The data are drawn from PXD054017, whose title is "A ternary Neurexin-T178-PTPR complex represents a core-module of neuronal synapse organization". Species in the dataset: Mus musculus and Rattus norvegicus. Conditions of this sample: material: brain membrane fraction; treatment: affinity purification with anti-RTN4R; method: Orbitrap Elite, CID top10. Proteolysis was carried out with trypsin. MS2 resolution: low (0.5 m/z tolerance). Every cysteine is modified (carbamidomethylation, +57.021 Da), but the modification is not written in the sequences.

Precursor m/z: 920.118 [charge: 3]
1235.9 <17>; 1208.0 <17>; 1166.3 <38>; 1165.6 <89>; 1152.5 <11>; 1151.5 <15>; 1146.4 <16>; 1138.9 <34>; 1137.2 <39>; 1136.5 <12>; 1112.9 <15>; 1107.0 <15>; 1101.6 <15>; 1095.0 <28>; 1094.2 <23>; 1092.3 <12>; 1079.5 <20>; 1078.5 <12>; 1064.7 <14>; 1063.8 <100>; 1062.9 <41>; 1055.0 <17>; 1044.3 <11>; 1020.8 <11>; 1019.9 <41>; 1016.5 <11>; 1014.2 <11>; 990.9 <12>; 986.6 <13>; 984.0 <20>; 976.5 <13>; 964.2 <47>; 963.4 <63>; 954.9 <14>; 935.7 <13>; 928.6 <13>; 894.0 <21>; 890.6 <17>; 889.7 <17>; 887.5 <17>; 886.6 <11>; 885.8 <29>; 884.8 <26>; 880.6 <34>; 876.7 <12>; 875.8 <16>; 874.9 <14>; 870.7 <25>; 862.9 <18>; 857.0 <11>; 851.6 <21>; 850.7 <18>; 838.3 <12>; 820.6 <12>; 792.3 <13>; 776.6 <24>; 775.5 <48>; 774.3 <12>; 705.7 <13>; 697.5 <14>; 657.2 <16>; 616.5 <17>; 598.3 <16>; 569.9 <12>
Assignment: GNSGLGFSIAGGTDN(+0.98)PHIGDDPGIFITK
Confidence: 55%
Other contenders: n/a
Measured neutral mass: 2757.332 Da
Peak assignments:
  775.5 y7
  820.6 y15 2+
  963.4 y19 2+
  1019.9 y20 2+
  1063.8 y21 2+
  1137.2 y22 2+
  1165.6 y23 2+
  792.3 b17 2+
  1101.6 b13-H2O
  776.6 y7 isotope